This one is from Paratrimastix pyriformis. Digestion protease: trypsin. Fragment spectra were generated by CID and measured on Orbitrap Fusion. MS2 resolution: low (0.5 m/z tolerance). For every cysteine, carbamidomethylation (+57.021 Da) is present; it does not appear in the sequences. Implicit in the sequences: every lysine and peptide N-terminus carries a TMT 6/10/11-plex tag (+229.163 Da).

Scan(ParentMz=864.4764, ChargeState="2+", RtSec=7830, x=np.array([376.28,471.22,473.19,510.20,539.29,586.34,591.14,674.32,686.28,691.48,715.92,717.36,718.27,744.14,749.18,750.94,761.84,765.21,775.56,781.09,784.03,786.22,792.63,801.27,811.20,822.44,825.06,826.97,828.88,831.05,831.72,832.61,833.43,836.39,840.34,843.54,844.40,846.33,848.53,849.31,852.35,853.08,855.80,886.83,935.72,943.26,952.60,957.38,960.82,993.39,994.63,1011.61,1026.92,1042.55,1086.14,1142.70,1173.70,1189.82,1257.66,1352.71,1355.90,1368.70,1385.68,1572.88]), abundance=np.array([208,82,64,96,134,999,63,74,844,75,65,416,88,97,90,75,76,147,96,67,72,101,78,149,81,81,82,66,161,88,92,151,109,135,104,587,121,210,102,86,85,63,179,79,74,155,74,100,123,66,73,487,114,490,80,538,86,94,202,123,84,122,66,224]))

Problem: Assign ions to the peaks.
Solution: y1 +K at 376.28, y2 +Y at 539.29, y3 +F at 686.28, y6 +PLD at 1011.61, y7 +M at 1142.70, y8 +D at 1257.66, y9 +Q at 1385.68, b2 +IQ at 471.22, b3 +D at 586.34, b4 +M at 717.36, b7 +PLD at 1042.55, b9 +FY at 1352.71, y6-NH3 at 994.63, y9-NH3 at 1368.70, precursor-H2O++ at 855.80, b4 M+1 at 718.27

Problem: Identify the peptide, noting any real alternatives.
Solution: IQDMPLDFYK
How sure: 0.99